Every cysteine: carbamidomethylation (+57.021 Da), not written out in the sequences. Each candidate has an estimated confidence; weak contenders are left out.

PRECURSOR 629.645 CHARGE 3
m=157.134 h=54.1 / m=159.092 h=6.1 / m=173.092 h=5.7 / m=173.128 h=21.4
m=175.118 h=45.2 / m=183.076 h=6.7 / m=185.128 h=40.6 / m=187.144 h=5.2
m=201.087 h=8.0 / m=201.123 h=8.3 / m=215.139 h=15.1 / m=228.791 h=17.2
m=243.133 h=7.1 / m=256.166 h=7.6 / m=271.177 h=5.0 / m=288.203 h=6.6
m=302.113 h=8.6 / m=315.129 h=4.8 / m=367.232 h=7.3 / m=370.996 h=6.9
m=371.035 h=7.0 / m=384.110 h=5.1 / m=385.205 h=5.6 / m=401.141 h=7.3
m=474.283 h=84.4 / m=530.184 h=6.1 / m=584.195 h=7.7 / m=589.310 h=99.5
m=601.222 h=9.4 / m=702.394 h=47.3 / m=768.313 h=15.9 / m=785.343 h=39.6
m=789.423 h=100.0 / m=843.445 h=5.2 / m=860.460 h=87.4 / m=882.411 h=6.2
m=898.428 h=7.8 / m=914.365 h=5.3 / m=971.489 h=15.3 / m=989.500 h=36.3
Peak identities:
789.423 → y6
589.310 → y4
860.460 → y7
474.283 → y3
157.134 → a2
702.394 → y5
175.118 → y1
185.128 → b2
785.343 → b8
989.500 → y8
173.128 → int SI-CO
768.313 → b8-NH3
971.489 → y8-H2O
215.139 → int IE-CO
302.113 → int DW
201.123 → int SI
201.087 → int AE
898.428 → b9
256.166 → b3
401.141 → int NNGD
243.133 → int IE
183.076 → int AE-H2O
288.203 → y2
159.092 → W immonium
173.092 → int AE-CO
385.205 → b4
271.177 → y2-NH3
315.129 → int AEN
Call: ALAENNGDIEASIDWLR
Confidence in the match: confident
Chemical formula: C81H127N23O29
Monoisotopic mass: 1885.9170 Da
Bonds covered: 12 of 16
Protein's organism: Caulobacter vibrioides
Neutral mass: 1885.913 Da

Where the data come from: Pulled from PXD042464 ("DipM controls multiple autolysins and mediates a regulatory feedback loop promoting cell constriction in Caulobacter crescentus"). This sample is of Caulobacter vibrioides origin. Sample conditions: strain: NA1000 derivative; material: cells; extract: anti-FLAG co-immunoprecipitation after formaldehyde crosslinking. Protease used: trypsin. Mass spectrometer: Q Exactive Plus. Fragmentation method: HCD.